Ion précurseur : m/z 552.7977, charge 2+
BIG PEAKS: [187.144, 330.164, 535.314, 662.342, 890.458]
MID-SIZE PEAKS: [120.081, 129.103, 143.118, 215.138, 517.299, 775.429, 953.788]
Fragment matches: 662.342 (y6); 775.429 (y7); 890.458 (y8); 215.138 (b2); 330.164 (b3); 187.144 (a2)
Peptide: TLDISGTELR
ID confidence: 90%
Mods: none
Formula: C46H81N13O18
Error: -1.3 ppm
Intensity explained: 71%
Backbone bonds with an ion: 3 of 9
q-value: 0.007
Order not shown by the fragments: T1-L2, S5-R10

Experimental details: The digestion used trypsin. The instrument was Q Exactive.